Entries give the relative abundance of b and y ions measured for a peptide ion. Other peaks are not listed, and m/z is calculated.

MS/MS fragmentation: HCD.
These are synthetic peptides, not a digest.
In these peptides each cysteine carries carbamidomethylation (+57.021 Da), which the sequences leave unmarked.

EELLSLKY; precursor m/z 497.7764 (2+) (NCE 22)
[182.081,21] <y1>
[259.092,16] <b2>
[310.176,16] <y2>
[312.192,3] <y5²⁺>
[368.734,9] <y6²⁺>
[372.177,7] <b3>
[407.239,1] <b7²⁺>
[423.260,15] <y3>
[485.261,2] <b4>
[510.292,100] <y4>
[572.293,1] <b5>
[623.376,38] <y5>
[685.377,2] <b6>
[736.460,27] <y6>
[813.472,2] <b7>
[865.503,1] <y7>

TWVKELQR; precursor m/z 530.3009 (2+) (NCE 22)
[175.119,13] <y1>
[288.134,89] <b2>
[303.178,6] <y2>
[386.737,40] <y6²⁺>
[387.203,23] <b3>
[416.262,12] <y3>
[479.777,16] <y7²⁺>
[545.304,44] <y4>
[673.399,69] <y5>
[772.468,100] <y6>
[885.483,4] <b7>

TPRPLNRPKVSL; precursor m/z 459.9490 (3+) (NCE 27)
[132.102,30] <y1>
[199.108,1] <b2>
[219.134,56] <y2>
[318.202,2] <y3>
[355.209,2] <b3>
[407.251,17] <y7²⁺>
[418.248,16] <b7²⁺>
[466.775,1] <b8²⁺>
[512.319,4] <y9²⁺>
[530.822,39] <b9²⁺>
[543.350,7] <y5>
[565.346,6] <b5>
[580.357,100] <b10²⁺>
[590.370,2] <y10²⁺>
[623.873,52] <b11²⁺>
[638.896,11] <y11²⁺>

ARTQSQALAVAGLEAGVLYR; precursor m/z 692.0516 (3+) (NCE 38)
[165.100,8] <b3²⁺>
[175.119,59] <y1>
[336.675,6] <b6²⁺>
[338.182,19] <y2>
[372.193,30] <b7²⁺>
[428.735,30] <b8²⁺>
[451.266,20] <y3>
[457.252,7] <b4>
[464.254,25] <b9²⁺>
[544.284,7] <b5>
[550.335,12] <y4>
[607.356,52] <y5>
[672.342,22] <b6>
[678.393,49] <y6>
[743.379,68] <b7>
[807.436,53] <y7>
[856.464,31] <b8>
[920.520,21] <y8>
[927.501,100] <b9>
[977.541,81] <y9>
[1026.569,13] <b10>
[1048.579,57] <y10>
[1097.606,10] <b11>
[1154.628,26] <b12>

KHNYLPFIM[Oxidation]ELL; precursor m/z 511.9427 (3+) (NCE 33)
[132.102,100] <y1>
[245.186,15] <y2>
[266.161,12] <b2>
[272.137,4] <b4²⁺>
[328.679,23] <b5²⁺>
[377.206,9] <b6²⁺>
[380.204,7] <b3>
[450.740,46] <b7²⁺>
[507.282,64] <b8²⁺>
[521.264,1] <y4>
[543.267,20] <b4>
[580.800,74] <b9²⁺>
[645.321,39] <b10²⁺>
[656.352,50] <b5>
[701.863,2] <b11²⁺>
[753.404,3] <b6>
[878.469,4] <y7>
[900.473,29] <b7>
[1013.557,23] <b8>
[1160.592,2] <b9>
[1289.635,2] <b10>

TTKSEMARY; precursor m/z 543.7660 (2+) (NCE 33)
[182.081,2] <y1>
[203.103,8] <b2>
[331.198,2] <b3>
[338.182,2] <y2>
[409.219,4] <y3>
[418.230,4] <b4>
[442.718,32] <y7²⁺>
[453.229,4] <b8²⁺>
[493.242,11] <y8²⁺>
[540.260,11] <y4>
[669.302,19] <y5>
[756.334,100] <y6>
[884.429,38] <y7>
[985.477,3] <y8>

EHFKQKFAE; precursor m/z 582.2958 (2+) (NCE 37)
[148.060,26] <y1>
[219.098,24] <y2>
[267.109,100] <b2>
[366.166,5] <y3>
[399.716,11] <b6²⁺>
[414.177,25] <b3>
[473.251,4] <b7²⁺>
[494.261,24] <y4>
[508.769,7] <b8²⁺>
[517.775,18] <y8²⁺>
[542.272,4] <b4>
[622.320,10] <y5>
[670.331,6] <b5>
[750.414,41] <y6>
[798.426,3] <b6>
[897.483,24] <y7>

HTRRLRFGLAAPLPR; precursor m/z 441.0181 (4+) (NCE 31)
[136.589,1] <y2²⁺>
[175.119,23] <y1>
[239.114,1] <b2>
[241.658,52] <y4²⁺>
[272.172,52] <y2>
[276.162,2] <b4²⁺>
[277.176,3] <y5²⁺>
[323.195,1] <b7³⁺>
[342.202,4] <b8³⁺>
[366.557,1] <y10³⁺>
[379.897,7] <b9³⁺>
[385.256,19] <y3>
[403.576,27] <b10³⁺>
[404.252,5] <y11³⁺>
[410.754,1] <b6²⁺>
[427.255,56] <b11³⁺>
[456.286,2] <y12³⁺>
[459.606,11] <b12³⁺>
[482.309,100] <y4>
[497.300,6] <b13³⁺>
[508.320,1] <y13³⁺>
[512.799,2] <b8²⁺>
[542.002,4] <y14³⁺>
[549.333,2] <y10²⁺>
[553.346,10] <y5>
[569.341,7] <b9²⁺>
[604.860,27] <b10²⁺>
[605.875,9] <y11²⁺>
[640.378,34] <b11²⁺>
[688.905,1] <b12²⁺>
[745.447,1] <b13²⁺>

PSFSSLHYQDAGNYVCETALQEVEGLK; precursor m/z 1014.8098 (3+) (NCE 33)
[147.113,24] <y1>
[185.092,63] <b2>
[260.197,6] <y2>
[317.218,40] <y3>
[332.160,14] <b3>
[378.687,6] <b7²⁺>
[419.193,14] <b4>
[446.261,44] <y4>
[506.225,8] <b5>
[545.329,40] <y5>
[581.762,27] <b10²⁺>
[617.280,13] <b11²⁺>
[619.309,7] <b6>
[645.791,14] <b12²⁺>
[674.372,42] <y6>
[702.813,100] <b13²⁺>
[756.367,34] <b7>
[784.344,57] <b14²⁺>
[802.430,46] <y7>
[833.878,9] <b15²⁺>
[915.515,71] <y8>
[919.431,27] <b8>
[986.552,56] <y9>
[1047.489,19] <b9>
[1087.599,57] <y10>
[1162.516,17] <b10>
[1216.642,35] <y11>
[1233.553,10] <b11>
[1290.575,22] <b12>
[1376.673,89] <y12>
[1404.618,39] <b13>
[1475.741,20] <y13>
[1567.681,16] <b14>
[1666.750,12] <b15>

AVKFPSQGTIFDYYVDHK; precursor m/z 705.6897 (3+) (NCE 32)
[147.113,100] <y1>
[171.113,44] <b2>
[284.172,57] <y2>
[299.208,12] <b3>
[399.199,33] <y3>
[446.276,34] <b4>
[498.267,31] <y4>
[661.330,44] <y5>
[679.325,15] <y11²⁺>
[758.420,11] <b7>
[809.401,12] <b14²⁺>
[815.441,11] <b8>
[824.394,38] <y6>
[835.396,49] <y14²⁺>
[908.931,17] <y15²⁺>
[916.489,23] <b9>
[939.421,53] <y7>
[972.978,16] <y16²⁺>
[1086.489,68] <y8>
[1199.573,19] <y9>
[1357.642,12] <y11>

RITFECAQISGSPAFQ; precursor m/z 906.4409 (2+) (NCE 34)
[147.076,61] <y1>
[270.192,4] <b2>
[294.145,100] <y2>
[365.182,5] <y3>
[371.240,5] <b3>
[462.235,94] <y4>
[503.742,9] <b8²⁺>
[518.309,6] <b4>
[549.267,6] <y5>
[560.284,8] <b9²⁺>
[603.800,4] <b10²⁺>
[632.311,2] <b11²⁺>
[647.351,22] <b5>
[675.827,2] <b12²⁺>
[693.320,3] <y7>
[759.872,2] <b14²⁺>
[807.382,13] <b6>
[878.419,17] <b7>
[1006.477,59] <b8>
[1119.562,34] <b9>
[1206.594,19] <b10>
[1263.615,19] <b11>
[1350.647,75] <b12>
[1447.700,3] <b13>
[1518.737,24] <b14>
[1665.805,7] <b15>

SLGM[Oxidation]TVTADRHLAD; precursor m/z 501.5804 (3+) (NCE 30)
[134.045,19] <y1>
[201.123,39] <b2>
[205.082,9] <y2>
[258.145,7] <b3>
[318.166,3] <y3>
[405.180,3] <b4>
[449.723,9] <y8²⁺>
[499.257,5] <y9²⁺>
[506.228,3] <b5>
[549.781,45] <y10²⁺>
[593.288,5] <b11²⁺>
[611.326,13] <y5>
[623.298,12] <y11²⁺>
[651.809,100] <y12²⁺>
[708.351,4] <y13²⁺>
[726.353,8] <y6>
[797.390,21] <y7>
[898.438,49] <y8>
[997.506,10] <y9>
[1098.554,12] <y10>

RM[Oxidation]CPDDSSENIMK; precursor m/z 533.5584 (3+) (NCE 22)
[147.113,35] <y1>
[232.591,14] <b3²⁺>
[278.153,29] <y2>
[304.144,10] <b2>
[338.631,40] <b5²⁺>
[361.181,20] <y6²⁺>
[396.144,44] <b6²⁺>
[404.697,9] <y7²⁺>
[439.660,37] <b7²⁺>
[462.211,10] <y8²⁺>
[464.174,100] <b3>
[505.280,21] <y4>
[568.250,21] <y10²⁺>
[604.719,10] <b10²⁺>
[634.323,54] <y5>
[648.266,10] <y11²⁺>
[676.254,32] <b5>
[721.355,96] <y6>
[791.281,33] <b6>
[808.387,56] <y7>
[878.313,17] <b7>
[923.414,61] <y8>
[1038.441,13] <y9>